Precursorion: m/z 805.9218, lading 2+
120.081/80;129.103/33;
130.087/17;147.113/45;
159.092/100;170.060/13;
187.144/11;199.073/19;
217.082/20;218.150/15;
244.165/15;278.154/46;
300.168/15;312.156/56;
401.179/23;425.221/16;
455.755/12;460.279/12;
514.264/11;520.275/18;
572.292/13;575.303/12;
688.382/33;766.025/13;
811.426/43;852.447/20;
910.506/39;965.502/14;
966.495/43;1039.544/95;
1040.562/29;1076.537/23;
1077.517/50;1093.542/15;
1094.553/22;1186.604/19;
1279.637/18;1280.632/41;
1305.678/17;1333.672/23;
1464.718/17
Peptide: REDIPSLVEFFMK 0.99
Mods: none
Precursor mass error: +7.2 ppm
Share of listed intensity explained: 48%
Backbone bonds with an ion: 8 of 12
Observed mass: 1609.829 Da
Residues whose order the peaks leave open: R1-D3, P5-L7
Peak labels:
mz,ion
120.081,imm. F
129.103,y1-18
130.087,y1-17
147.113,y1
278.154,y2
401.179,b3
425.221,y3
455.755,b8^2+
514.264,b4
520.275,b9^2+
572.292,y4
811.426,b7
910.506,b8
1039.544,b9
1186.604,b10
1305.678,a11
1333.672,b11
1464.718,b12
Likely also present: DTLWQNYLDELAK (2+, m/z 804.90): b2 217.082, y2 218.150, y4 460.279, y5 575.303, y8 965.502, y10 1279.637

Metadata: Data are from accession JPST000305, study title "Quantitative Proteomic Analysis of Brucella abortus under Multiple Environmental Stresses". The sample was taken from Brucella abortus. Cells were washed, sonicated in lysis buffer, then proteins were reduced, alkylated and trypsin-digested in solution. Nano-LC C18, 195 min gradient, Q Exactive HF, data-dependent top-15 HCD, label-free quantification with Proteome Discoverer/SEQUEST. Recorded for this sample: strain: 104-M; material: cells. Proteolysis: trypsin.